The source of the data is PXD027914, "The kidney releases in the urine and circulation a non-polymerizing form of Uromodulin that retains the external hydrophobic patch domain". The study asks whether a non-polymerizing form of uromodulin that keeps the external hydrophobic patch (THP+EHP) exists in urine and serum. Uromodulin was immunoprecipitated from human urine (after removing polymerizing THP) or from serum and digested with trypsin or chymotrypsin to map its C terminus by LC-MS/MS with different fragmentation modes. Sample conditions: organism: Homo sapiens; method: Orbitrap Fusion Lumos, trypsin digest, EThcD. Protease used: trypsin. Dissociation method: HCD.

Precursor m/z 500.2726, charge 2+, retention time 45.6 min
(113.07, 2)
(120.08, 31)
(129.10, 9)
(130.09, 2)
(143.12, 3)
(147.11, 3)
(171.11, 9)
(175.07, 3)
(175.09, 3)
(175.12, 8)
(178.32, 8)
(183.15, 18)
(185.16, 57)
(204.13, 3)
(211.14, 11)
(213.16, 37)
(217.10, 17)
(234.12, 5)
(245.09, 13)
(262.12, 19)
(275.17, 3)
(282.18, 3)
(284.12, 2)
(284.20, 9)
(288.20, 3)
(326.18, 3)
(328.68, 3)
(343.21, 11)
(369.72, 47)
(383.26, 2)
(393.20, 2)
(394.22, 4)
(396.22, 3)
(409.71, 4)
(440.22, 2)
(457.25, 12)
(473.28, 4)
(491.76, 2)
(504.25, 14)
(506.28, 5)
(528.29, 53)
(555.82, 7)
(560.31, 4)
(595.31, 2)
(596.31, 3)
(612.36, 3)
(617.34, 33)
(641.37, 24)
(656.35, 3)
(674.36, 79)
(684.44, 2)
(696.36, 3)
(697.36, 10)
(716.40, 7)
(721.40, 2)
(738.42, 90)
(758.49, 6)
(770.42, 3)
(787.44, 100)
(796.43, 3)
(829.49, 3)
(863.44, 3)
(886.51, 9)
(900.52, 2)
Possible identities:
* FNPLANPAR (confidence 99%)
PTMs: none
Mass error: +0.9 ppm
Matched intensity: 38%
Cleavages seen: 6 of 8
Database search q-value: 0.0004
Measured neutral mass: 998.531 Da
Annotation: 738.42 y7; 528.29 y5; 369.72 y7 2+; 120.08 F immonium; 641.37 y6; 262.12 b2; 245.09 b2-NH3; 457.25 y4; 343.21 y3; 175.12 y1; 234.12 a2; 282.18 internal PLA; 396.22 internal NPLA; 326.18 y3-NH3; 440.22 y4-NH3; 721.40 y7-NH3; 491.76 prec-NH3 2+